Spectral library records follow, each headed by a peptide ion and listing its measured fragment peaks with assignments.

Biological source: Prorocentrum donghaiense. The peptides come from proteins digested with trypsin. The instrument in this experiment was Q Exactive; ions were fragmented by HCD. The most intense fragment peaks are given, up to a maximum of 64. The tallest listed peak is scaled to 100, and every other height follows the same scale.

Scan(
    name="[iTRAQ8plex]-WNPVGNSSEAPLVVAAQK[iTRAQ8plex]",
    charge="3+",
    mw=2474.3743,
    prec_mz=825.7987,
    mzs=np.array([102.055, 110.071, 136.075, 139.086, 141.093, 141.103, 143.099, 143.110, 145.100, 145.109, 147.108, 149.116, 159.104, 161.110, 163.111, 169.097, 169.134, 183.149, 201.183, 203.183, 205.190, 211.144, 217.083, 219.193, 221.194, 282.181, 288.118, 305.210, 310.211, 323.220, 338.227, 344.164, 351.697, 381.248, 401.231, 404.276, 409.281, 415.199, 451.316, 452.269, 480.320, 491.289, 530.278, 561.360, 562.347, 579.375, 605.332, 629.310, 629.803, 650.411, 702.381, 721.449, 722.348, 801.452, 820.517, 858.472, 919.583, 972.519, 1059.547, 1129.719, 1146.576, 1275.647, 1276.635, 1346.664]),
    intensities=np.array([6, 31, 5, 9, 14, 20, 23, 7, 24, 22, 30, 9, 9, 9, 10, 14, 9, 53, 75, 25, 10, 81, 7, 66, 20, 5, 11, 35, 42, 10, 5, 9, 5, 10, 11, 23, 11, 9, 80, 6, 5, 34, 25, 5, 25, 31, 100, 11, 16, 63, 10, 59, 5, 41, 42, 13, 15, 17, 9, 14, 9, 22, 17, 65]),
    assignment=["immonium E", "", "", "", "", "internal AP-CO", "", "", "", "", "", "", "", "", "", "internal AP", "", "internal PL-CO", "", "", "", "internal PL", "", "", "", "internal APL", "internal SEA", "tag ion", "internal PLV", "", "", "", "", "internal APLV", "", "", "internal PLVV", "", "y1", "", "", "b1", "", "y2-H2O", "y2-NH3", "y2", "b2", "", "", "y3", "b3", "y4", "", "b4", "y5", "b5", "y6", "b6", "b7", "y8", "b8", "", "", "b10"]
)
Certainty: very high, 99%

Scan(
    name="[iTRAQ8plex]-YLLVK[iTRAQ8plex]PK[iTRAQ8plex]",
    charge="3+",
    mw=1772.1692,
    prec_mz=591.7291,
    mzs=np.array([110.072, 129.102, 136.076, 139.087, 141.093, 141.102, 143.099, 143.110, 145.100, 145.110, 147.108, 149.116, 153.109, 159.092, 159.104, 161.110, 163.098, 163.111, 165.117, 174.132, 175.105, 175.120, 188.152, 201.183, 203.184, 205.190, 219.194, 221.194, 221.550, 223.201, 249.159, 274.688, 277.157, 284.179, 304.225, 305.209, 323.220, 330.286, 376.247, 388.287, 440.277, 451.316, 461.299, 468.273, 469.283, 530.358, 531.288, 540.870, 548.368, 553.360, 581.357, 613.406, 653.446, 666.449, 694.441, 724.629, 734.981, 793.508, 794.502, 878.510, 921.594, 1164.760, 1196.842]),
    intensities=np.array([15, 4, 14, 10, 18, 15, 22, 6, 21, 15, 26, 6, 4, 4, 16, 4, 4, 14, 10, 3, 3, 10, 3, 100, 31, 21, 53, 17, 2, 9, 4, 10, 5, 3, 3, 24, 3, 3, 16, 4, 13, 24, 11, 48, 4, 6, 3, 3, 66, 3, 29, 11, 3, 3, 28, 3, 16, 17, 5, 10, 3, 6, 3]),
    assignment=["", "", "immonium Y", "", "", "", "", "", "", "", "", "", "", "", "", "", "", "", "", "", "", "", "", "", "", "", "", "", "", "", "", "y2²⁺", "", "", "", "tag ion", "", "", "", "", "a1", "y1", "", "b1", "", "y2-H2O", "", "", "y2", "a2", "b2", "b5²⁺", "", "a3", "b3", "", "", "b4", "", "", "", "", ""]
)
Certainty: very high, 99%

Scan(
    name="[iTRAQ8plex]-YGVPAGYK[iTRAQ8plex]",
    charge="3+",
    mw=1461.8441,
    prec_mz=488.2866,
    mzs=np.array([101.071, 103.080, 110.071, 112.087, 129.102, 136.075, 139.086, 141.093, 141.102, 143.100, 145.099, 145.109, 147.109, 149.116, 153.108, 158.093, 159.104, 161.110, 162.095, 163.098, 163.110, 169.097, 171.104, 175.118, 193.097, 201.183, 203.184, 205.190, 215.120, 219.193, 221.194, 223.201, 226.117, 231.189, 253.516, 304.227, 305.209, 307.108, 323.220, 342.697, 361.185, 404.279, 418.293, 420.241, 440.278, 442.268, 451.314, 468.273, 522.251, 525.294, 591.312, 596.367, 614.379, 624.363, 671.400, 742.442, 839.487, 1395.362]),
    intensities=np.array([3, 3, 55, 3, 6, 56, 6, 17, 66, 18, 23, 16, 20, 5, 17, 3, 6, 3, 4, 13, 10, 39, 14, 14, 12, 48, 14, 6, 4, 34, 7, 4, 25, 12, 3, 4, 35, 3, 7, 4, 4, 5, 29, 5, 7, 15, 57, 48, 3, 100, 3, 32, 6, 41, 32, 27, 4, 4]),
    assignment=["", "", "", "", "", "immonium Y", "", "", "", "", "", "", "", "", "", "", "", "", "", "", "", "", "", "", "", "", "", "", "", "", "", "", "internal PAG", "", "", "", "tag ion", "", "", "", "", "", "", "", "a1", "", "y1", "b1", "", "b2", "", "a3", "y2", "b3", "y3", "y4", "y5", ""]
)
Certainty: very high, 99%

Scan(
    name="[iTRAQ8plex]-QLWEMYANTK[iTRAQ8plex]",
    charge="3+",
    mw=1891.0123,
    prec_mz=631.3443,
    mzs=np.array([102.055, 104.053, 110.072, 130.065, 136.076, 139.086, 141.093, 141.102, 143.100, 143.110, 145.100, 145.110, 147.109, 158.093, 159.092, 159.104, 163.111, 169.097, 175.119, 187.087, 201.183, 203.184, 205.191, 219.194, 221.194, 232.141, 267.116, 300.172, 303.177, 305.209, 316.129, 323.221, 324.702, 369.256, 404.277, 418.293, 425.800, 433.216, 433.270, 451.316, 506.303, 518.359, 531.835, 532.342, 546.352, 552.369, 592.247, 600.367, 648.398, 649.381, 663.287, 666.407, 674.400, 704.435, 720.414, 732.426, 734.327, 737.441, 738.449, 742.463, 784.507, 833.484, 861.475, 992.515]),
    intensities=np.array([13, 24, 69, 20, 100, 4, 5, 12, 8, 4, 8, 9, 13, 4, 41, 3, 4, 4, 13, 4, 40, 16, 4, 26, 10, 4, 8, 4, 5, 16, 4, 9, 3, 4, 4, 9, 4, 4, 57, 37, 4, 9, 4, 5, 47, 16, 9, 9, 4, 11, 10, 20, 11, 5, 8, 15, 9, 4, 5, 8, 4, 4, 53, 17]),
    assignment=["immonium E", "immonium M", "", "", "immonium Y", "", "", "", "", "", "", "", "", "", "immonium W", "", "", "", "", "", "", "", "", "", "", "", "", "internal LW", "", "tag ion", "internal WE", "", "y3-H2O²⁺", "", "", "", "", "", "b1", "y1", "", "a2", "", "", "b2", "y2", "", "", "y3-H2O", "y3-NH3", "", "y3", "", "a3", "y4-NH3", "b3", "", "y4", "", "", "", "a4", "b4", "b5"]
)
Certainty: very high, 99%

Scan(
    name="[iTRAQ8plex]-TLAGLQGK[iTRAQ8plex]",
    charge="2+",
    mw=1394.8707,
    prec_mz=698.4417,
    mzs=np.array([101.071, 110.071, 136.076, 139.086, 141.093, 141.102, 143.100, 143.109, 145.100, 145.110, 147.109, 149.116, 158.092, 159.103, 161.110, 163.098, 163.111, 165.118, 175.119, 188.148, 201.183, 203.183, 205.190, 219.193, 221.194, 223.200, 242.147, 288.202, 290.152, 304.228, 305.209, 323.221, 362.230, 376.280, 388.247, 404.276, 406.258, 418.294, 429.217, 451.315, 473.336, 491.343, 501.332, 503.348, 508.336, 518.766, 519.341, 590.376, 619.375, 636.391, 647.407, 732.493, 760.481, 806.496, 860.544, 877.535, 888.537, 894.504, 945.570, 977.549, 990.618, 1090.637, 1091.668, 1177.669]),
    intensities=np.array([4, 4, 9, 11, 18, 13, 30, 10, 25, 25, 30, 5, 4, 10, 15, 4, 13, 4, 12, 4, 100, 31, 20, 57, 19, 10, 4, 5, 4, 4, 31, 4, 15, 4, 31, 32, 33, 17, 4, 22, 4, 5, 5, 4, 28, 5, 13, 23, 5, 11, 20, 4, 19, 16, 5, 15, 10, 11, 3, 4, 10, 6, 50, 5]),
    assignment=["immonium Q", "", "", "", "", "", "", "", "", "", "", "", "", "", "", "", "", "", "", "", "", "", "", "", "", "", "internal LAG", "", "", "", "tag ion", "", "", "", "", "", "b1", "", "", "y1", "", "a2", "b2-H2O", "", "y2", "", "b2", "b3", "y3-NH3", "y3", "b4", "", "b5", "y5", "a6", "y6", "b6", "", "b7", "", "y7", "", "", ""]
)
Certainty: very high, 99%

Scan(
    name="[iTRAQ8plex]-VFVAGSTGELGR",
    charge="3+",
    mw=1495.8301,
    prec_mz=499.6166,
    mzs=np.array([101.071, 102.055, 110.072, 112.087, 129.066, 136.076, 139.087, 141.093, 141.103, 143.081, 143.100, 143.118, 145.100, 145.110, 146.096, 147.109, 149.116, 153.108, 158.092, 159.077, 159.092, 159.104, 161.111, 163.098, 166.101, 171.076, 171.113, 175.119, 187.071, 191.118, 201.183, 203.184, 215.114, 219.149, 219.194, 221.194, 232.141, 288.119, 304.224, 305.208, 325.709, 328.197, 342.176, 345.224, 376.287, 403.276, 404.278, 418.295, 440.278, 451.315, 474.265, 489.331, 523.354, 531.288, 551.346, 622.419, 632.336, 650.414, 719.366, 740.364, 776.388, 811.407, 829.415, 847.422]),
    intensities=np.array([5, 4, 13, 6, 5, 11, 4, 8, 4, 5, 9, 4, 9, 7, 4, 14, 4, 13, 12, 6, 4, 4, 5, 12, 6, 4, 5, 23, 4, 5, 20, 6, 8, 6, 13, 5, 10, 5, 5, 19, 5, 6, 4, 24, 8, 4, 100, 11, 6, 14, 9, 10, 16, 32, 87, 6, 13, 24, 11, 5, 32, 5, 5, 19]),
    assignment=["internal AG-CO", "immonium E", "", "immonium R-NH3", "internal AG", "", "", "", "", "", "", "internal VA-CO", "", "", "", "", "", "", "y1-NH3", "internal TG", "", "", "", "", "", "", "internal VA", "y1", "internal GE", "", "", "", "y2-NH3", "", "", "", "y2", "internal TGE", "", "", "", "y3-NH3", "", "y3", "a1", "", "b1", "", "", "", "y4", "", "a2", "y5", "b2", "a3", "y6", "b3", "y7", "", "y8", "", "y9-H2O", "y9"]
)
Certainty: very high, 99%